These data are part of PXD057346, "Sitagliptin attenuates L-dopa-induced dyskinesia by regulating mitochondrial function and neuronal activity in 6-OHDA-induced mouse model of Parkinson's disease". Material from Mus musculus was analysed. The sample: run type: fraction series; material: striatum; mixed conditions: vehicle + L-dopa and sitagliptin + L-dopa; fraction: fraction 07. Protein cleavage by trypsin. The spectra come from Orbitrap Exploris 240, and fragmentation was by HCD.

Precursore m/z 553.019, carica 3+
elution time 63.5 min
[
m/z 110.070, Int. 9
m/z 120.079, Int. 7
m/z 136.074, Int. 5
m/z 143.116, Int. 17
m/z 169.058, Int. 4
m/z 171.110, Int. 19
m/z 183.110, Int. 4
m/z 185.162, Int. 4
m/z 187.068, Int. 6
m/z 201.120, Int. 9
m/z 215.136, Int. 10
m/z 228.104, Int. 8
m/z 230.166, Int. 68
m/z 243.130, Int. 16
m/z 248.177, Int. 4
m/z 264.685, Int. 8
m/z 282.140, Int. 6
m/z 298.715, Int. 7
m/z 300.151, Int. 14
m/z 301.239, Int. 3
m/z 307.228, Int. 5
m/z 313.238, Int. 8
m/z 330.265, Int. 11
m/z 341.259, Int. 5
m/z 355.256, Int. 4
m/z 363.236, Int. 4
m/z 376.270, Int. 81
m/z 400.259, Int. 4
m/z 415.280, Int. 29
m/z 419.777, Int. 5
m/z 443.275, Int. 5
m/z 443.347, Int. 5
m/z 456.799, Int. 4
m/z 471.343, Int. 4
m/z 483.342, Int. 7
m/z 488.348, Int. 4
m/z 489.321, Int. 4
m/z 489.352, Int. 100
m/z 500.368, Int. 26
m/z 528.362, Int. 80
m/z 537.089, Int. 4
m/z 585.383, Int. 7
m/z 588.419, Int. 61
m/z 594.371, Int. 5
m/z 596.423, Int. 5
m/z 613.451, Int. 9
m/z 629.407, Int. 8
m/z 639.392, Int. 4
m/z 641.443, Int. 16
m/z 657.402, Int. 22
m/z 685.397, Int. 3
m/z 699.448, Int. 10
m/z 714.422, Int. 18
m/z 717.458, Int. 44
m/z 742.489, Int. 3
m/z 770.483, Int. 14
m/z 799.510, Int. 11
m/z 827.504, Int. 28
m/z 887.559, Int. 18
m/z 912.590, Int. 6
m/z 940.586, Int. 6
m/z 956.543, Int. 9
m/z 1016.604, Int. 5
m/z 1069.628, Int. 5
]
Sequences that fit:
1) IGK[TMT6plex]IEGLEVLK[TMT6plex] [confident, 99%]
Modified residues: a TMT 6/10/11-plex tag on K3 and a TMT 6/10/11-plex tag on K11 | Elemental formula: C71[13C]8H139N15[15N]2O20 | Monoisotopic mass: 1656.0591 Da | Matched intensity: 79% | Bonds covered: 9 of 10 | Stretches of unproven order: I1-G2
Identified fragments: y2 (489.352) | y1 (376.270) | b3 (528.362) | intact tag (230.166) | y3 (588.419) | y4 (717.458) | internal-GK[TMT6plex] (415.280) | b6 (827.504) | a3 (500.368) | internal-GK[TMT6plex]IE (657.402) | b2 (171.110) | y6 (887.559) | a2 (143.116) | b4 (641.443) | internal-IE (243.130) | internal-IEG (300.151) | b5 (770.483) | a6 (799.510) | y4-18 (699.448) | internal-IE-28 (215.136) | a4 (613.451) | b3^2 (264.685) | a7 (912.590) | b7 (940.586) | internal-IEG-18 (282.140) | internal-EG (187.068) | y7 (1016.604) | b8 (1069.628) | y2-18 (471.343) | internal-EG-18 (169.058) | a5 (742.489)